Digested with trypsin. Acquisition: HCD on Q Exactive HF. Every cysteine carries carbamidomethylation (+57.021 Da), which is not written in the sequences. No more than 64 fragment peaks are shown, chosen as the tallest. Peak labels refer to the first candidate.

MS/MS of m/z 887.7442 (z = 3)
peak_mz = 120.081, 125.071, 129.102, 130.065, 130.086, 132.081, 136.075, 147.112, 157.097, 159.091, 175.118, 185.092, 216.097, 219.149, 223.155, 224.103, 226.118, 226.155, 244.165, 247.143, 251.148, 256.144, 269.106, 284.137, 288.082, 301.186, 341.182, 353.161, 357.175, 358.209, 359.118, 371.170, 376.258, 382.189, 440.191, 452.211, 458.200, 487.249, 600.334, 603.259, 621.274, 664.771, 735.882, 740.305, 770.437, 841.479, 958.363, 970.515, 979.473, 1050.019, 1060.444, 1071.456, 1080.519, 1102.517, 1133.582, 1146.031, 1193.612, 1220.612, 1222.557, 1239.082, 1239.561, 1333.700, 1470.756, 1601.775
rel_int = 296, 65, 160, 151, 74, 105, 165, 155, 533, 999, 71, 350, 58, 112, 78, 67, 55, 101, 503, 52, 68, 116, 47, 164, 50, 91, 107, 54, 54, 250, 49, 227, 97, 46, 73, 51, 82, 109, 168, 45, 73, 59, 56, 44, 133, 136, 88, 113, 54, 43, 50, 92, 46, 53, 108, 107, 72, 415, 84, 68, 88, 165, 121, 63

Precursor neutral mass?
It comes to 2660.211 Da, via (m/z − 1.00728) × 3.

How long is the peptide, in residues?
It contains 23 residues.

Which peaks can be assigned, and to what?
147.112: y1 +K | 244.165: y2 +P | 358.209: y3 +N | 487.249: y4 +E | 600.334: y5 +L | 770.437: y7 +GI | 841.479: y8 +A | 970.515: y9 +E | 1133.582: y10 +Y | 1220.612: y11 +S | 1333.700: y12 +I | 1470.756: y13 +H | 735.882: y13++ | 1601.775: y14 +M | 979.473: y17++ +ENL | 1102.517: y19++ +MD | 1146.031: y20++ +S | 1239.082: y21++ +W | 185.092: b2 +SP | 371.170: b3 +W | 458.200: b4 +S | 1060.444: b9 | 664.771: b11++ +MH | 129.102: y1-H2O | 130.086: y1-NH3 | 226.155: y2-H2O | 341.182: y3-NH3 | 353.161: b3-H2O | 440.191: b4-H2O | 157.097: a2 | 223.155: int HI-CO | 251.148: int HI | 256.144: int PW-CO | 269.106: int MH | 284.137: int PW | 357.175: int ENL | 359.118: int DEN | 382.189: int LMH | 136.075: imm Y | 159.091: imm W

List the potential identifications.
SPWSMDENLMHISYEAGILENPK
Certainty: high, 99%

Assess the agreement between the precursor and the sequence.
The error is -5.4 ppm, given a calculated m/z of 887.7490.

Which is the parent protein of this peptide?
Argininosuccinate synthase (Ass1, P16460), residues 177 to 199.

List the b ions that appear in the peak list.
b2, b3, b4, b9 and b11.

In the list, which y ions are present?
y1, y2, y3, y4, y5, y7, y8, y9, y10, y11, y12, y13, y14, y17, y19, y20 and y21.